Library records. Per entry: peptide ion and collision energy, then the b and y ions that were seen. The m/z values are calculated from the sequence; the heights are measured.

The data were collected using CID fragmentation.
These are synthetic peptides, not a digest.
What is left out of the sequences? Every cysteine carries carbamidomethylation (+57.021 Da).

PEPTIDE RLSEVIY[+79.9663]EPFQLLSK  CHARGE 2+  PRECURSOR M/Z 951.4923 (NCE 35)
270.192 3 (b2+) | 347.229 6 (y3+) | 357.224 3 (b3+) | 416.750 2 (y7++) | 460.313 16 (y4+) | 471.228 3 (b7++) | 486.267 29 (b4+) | 535.750 7 (b8++) | 584.276 5 (b9++) | 585.336 18 (b5+)
588.372 9 (y5+) | 657.810 8 (b10++) | 698.420 38 (b6+) | 708.862 2 (y11++) | 721.839 25 (b11++) | 735.440 7 (y6+) | 773.384 4 (y12++) | 778.381 23 (b12++) | 816.900 4 (y13++) | 832.493 47 (y7+)
834.923 9 (b13++) | 873.442 6 (y14++) | 878.440 18 (b14++) | 941.449 60 (b7+) | 961.535 6 (y8+) | 1070.492 100 (b8+) | 1167.545 4 (b9+) | 1204.565 13 (y9+) | 1314.613 37 (b10+) | 1317.649 18 (y10+)
1416.717 14 (y11+) | 1442.672 32 (b11+) | 1545.760 2 (y12+) | 1555.756 24 (b12+) | 1632.792 19 (y13+) | 1668.840 30 (b13+) | 1755.872 2 (b14+)

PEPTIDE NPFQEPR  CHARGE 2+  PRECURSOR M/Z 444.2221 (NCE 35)
175.119 3 (y1+) | 212.103 9 (b2+) | 265.140 1 (y4++) | 272.172 73 (y2+) | 338.674 47 (y5++) | 359.171 15 (b3+) | 387.201 100 (y6++) | 401.214 38 (y3+) | 487.230 7 (b4+) | 529.273 47 (y4+)
616.273 27 (b5+) | 676.341 25 (y5+) | 773.394 4 (y6+)

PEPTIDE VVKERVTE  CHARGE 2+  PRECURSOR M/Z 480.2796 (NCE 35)
148.060 2 (y1+) | 199.144 10 (b2+) | 249.108 8 (y2+) | 306.695 2 (b5++) | 317.164 3 (y5++) | 327.239 3 (b3+) | 348.177 1 (y3+) | 356.229 2 (b6++) | 381.211 100 (y6++) | 406.753 10 (b7++)
430.745 25 (y7++) | 456.282 5 (b4+) | 504.278 15 (y4+) | 612.383 5 (b5+) | 633.320 46 (y5+) | 711.451 9 (b6+) | 761.415 63 (y6+) | 812.499 2 (b7+) | 860.484 5 (y7+)